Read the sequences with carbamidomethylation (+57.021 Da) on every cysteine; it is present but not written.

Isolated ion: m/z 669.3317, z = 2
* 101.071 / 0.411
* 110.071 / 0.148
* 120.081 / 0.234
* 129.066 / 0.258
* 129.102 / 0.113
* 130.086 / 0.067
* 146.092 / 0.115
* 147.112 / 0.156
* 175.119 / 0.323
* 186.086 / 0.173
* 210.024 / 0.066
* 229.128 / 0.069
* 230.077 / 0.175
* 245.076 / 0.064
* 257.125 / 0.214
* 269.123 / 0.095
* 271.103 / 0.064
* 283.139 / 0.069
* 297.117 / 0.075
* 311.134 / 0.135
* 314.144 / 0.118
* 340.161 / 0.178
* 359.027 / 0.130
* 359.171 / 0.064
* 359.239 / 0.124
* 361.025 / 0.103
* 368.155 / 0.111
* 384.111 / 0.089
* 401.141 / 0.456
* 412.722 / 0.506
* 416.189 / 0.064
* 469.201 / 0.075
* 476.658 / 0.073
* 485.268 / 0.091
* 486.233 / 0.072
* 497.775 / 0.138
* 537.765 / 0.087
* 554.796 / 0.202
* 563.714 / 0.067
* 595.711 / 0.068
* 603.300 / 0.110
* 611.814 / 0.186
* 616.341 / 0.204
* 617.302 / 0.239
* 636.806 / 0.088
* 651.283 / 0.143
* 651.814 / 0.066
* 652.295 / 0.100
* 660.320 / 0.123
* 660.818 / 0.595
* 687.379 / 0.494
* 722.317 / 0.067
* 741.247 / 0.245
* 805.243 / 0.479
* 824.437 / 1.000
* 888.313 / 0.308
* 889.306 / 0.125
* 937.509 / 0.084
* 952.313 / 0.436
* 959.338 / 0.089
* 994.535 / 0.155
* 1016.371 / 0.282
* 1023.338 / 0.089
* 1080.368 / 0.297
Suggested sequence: DNNGIHAQEALR (firm)
Elemental formula: C54H88N20O20
Theoretical neutral mass: 1336.6484 Da
Precursor mass error: +0.4 ppm
Bonds covered: 9 of 11
Measured neutral mass: 1336.649 Da
Order not fixed by the main ion series: Q8-E9, A10-L11
Marked peaks:
* 101.071 / 0.411 immonium Q
* 110.071 / 0.148 immonium H
* 120.081 / 0.234 unassigned
* 129.066 / 0.258 unassigned
* 129.102 / 0.113 unassigned
* 130.086 / 0.067 unassigned
* 146.092 / 0.115 unassigned
* 147.112 / 0.156 unassigned
* 175.119 / 0.323 y1
* 186.086 / 0.173 unassigned
* 210.024 / 0.066 unassigned
* 229.128 / 0.069 unassigned
* 230.077 / 0.175 b2
* 245.076 / 0.064 unassigned
* 257.125 / 0.214 unassigned
* 269.123 / 0.095 unassigned
* 271.103 / 0.064 unassigned
* 283.139 / 0.069 unassigned
* 297.117 / 0.075 unassigned
* 311.134 / 0.135 unassigned
* 314.144 / 0.118 unassigned
* 340.161 / 0.178 unassigned
* 359.027 / 0.130 unassigned
* 359.171 / 0.064 unassigned
* 359.239 / 0.124 y3
* 361.025 / 0.103 unassigned
* 368.155 / 0.111 unassigned
* 384.111 / 0.089 b4-NH3
* 401.141 / 0.456 b4
* 412.722 / 0.506 y7++
* 416.189 / 0.064 unassigned
* 469.201 / 0.075 unassigned
* 476.658 / 0.073 unassigned
* 485.268 / 0.091 unassigned
* 486.233 / 0.072 unassigned
* 497.775 / 0.138 y9++
* 537.765 / 0.087 unassigned
* 554.796 / 0.202 y10++
* 563.714 / 0.067 unassigned
* 595.711 / 0.068 unassigned
* 603.300 / 0.110 y11-NH3++
* 611.814 / 0.186 y11++
* 616.341 / 0.204 y5
* 617.302 / 0.239 unassigned
* 636.806 / 0.088 unassigned
* 651.283 / 0.143 b6
* 651.814 / 0.066 unassigned
* 652.295 / 0.100 unassigned
* 660.320 / 0.123 parent-H2O++
* 660.818 / 0.595 parent-NH3++
* 687.379 / 0.494 y6
* 722.317 / 0.067 b7
* 741.247 / 0.245 unassigned
* 805.243 / 0.479 unassigned
* 824.437 / 1.000 y7
* 888.313 / 0.308 unassigned
* 889.306 / 0.125 unassigned
* 937.509 / 0.084 unassigned
* 952.313 / 0.436 unassigned
* 959.338 / 0.089 unassigned
* 994.535 / 0.155 y9
* 1016.371 / 0.282 unassigned
* 1023.338 / 0.089 unassigned
* 1080.368 / 0.297 unassigned

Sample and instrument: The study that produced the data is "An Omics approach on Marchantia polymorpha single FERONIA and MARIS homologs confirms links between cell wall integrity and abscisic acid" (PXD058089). organism=Marchantia polymorpha. The peptides result from digestion with trypsin. The instrument was Q Exactive Plus, and the fragmentation method was HCD.